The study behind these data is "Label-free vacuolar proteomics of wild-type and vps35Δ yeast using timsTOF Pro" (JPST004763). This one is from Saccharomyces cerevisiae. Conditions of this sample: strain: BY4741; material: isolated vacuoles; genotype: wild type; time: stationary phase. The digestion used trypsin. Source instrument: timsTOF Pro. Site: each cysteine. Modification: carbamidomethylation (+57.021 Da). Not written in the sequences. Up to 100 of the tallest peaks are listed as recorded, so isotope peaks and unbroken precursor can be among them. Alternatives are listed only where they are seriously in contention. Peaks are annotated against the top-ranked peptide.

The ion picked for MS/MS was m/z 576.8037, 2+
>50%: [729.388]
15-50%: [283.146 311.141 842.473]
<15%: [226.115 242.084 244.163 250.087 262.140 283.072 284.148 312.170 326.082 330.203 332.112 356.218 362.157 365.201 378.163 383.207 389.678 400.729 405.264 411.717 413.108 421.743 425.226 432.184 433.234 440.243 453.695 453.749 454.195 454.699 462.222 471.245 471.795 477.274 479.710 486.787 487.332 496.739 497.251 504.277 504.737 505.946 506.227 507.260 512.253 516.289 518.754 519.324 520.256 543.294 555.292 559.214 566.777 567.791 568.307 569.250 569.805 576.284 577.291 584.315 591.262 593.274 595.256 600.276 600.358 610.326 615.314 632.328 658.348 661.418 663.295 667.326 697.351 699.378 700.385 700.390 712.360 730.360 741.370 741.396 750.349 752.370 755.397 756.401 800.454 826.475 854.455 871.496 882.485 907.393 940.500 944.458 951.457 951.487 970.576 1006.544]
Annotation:
  244.163 y2
  729.388 y6
  365.201 y6 2+
  842.473 y7
  421.743 y7 2+
  311.141 b2
  712.360 y6-NH3
  520.256 b4-H2O
  283.146 a2
  567.791 parent-H2O 2+
Best match: FYINKENPK [unlikely]; or FYNIKENPK [unlikely]
The peaks leave doubt about the order of one residue pair.